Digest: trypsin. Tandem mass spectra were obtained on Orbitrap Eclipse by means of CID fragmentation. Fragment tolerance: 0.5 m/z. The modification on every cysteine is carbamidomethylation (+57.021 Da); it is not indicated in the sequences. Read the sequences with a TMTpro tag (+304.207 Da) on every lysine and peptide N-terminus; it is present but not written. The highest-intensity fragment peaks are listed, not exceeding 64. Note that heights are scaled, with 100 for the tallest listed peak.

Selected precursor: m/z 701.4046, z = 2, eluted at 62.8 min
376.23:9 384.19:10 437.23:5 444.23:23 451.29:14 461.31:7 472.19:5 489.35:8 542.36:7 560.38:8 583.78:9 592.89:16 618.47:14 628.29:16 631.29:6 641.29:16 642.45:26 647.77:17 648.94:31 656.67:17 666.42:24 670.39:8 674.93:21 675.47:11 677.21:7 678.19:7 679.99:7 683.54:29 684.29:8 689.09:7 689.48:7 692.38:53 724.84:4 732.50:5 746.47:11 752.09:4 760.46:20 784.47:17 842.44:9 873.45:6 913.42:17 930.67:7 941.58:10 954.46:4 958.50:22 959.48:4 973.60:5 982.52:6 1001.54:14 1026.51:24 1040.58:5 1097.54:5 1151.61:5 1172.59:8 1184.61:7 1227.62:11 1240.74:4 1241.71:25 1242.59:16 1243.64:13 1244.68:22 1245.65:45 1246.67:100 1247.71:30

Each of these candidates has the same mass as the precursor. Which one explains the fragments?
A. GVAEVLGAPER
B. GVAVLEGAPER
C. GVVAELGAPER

Selected: C, GVVAELGAPER. Per candidate, the matched b and y ions number 10 for A, 9 for B and 13 for C.

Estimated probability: 0.99
Marked peaks: {"y3-NH3": 384.19, "b2": 461.31, "y4": 472.19, "b3-H2O": 542.36, "b3": 560.38, "b4": 631.29, "y6": 642.45, "precursor-H2O++": 692.38, "a5": 732.50, "b5": 760.46, "y8": 842.44, "b6": 873.45, "b7": 930.67, "y9": 941.58, "a8": 973.60, "b8": 1001.54, "y10": 1040.58, "b10": 1227.62}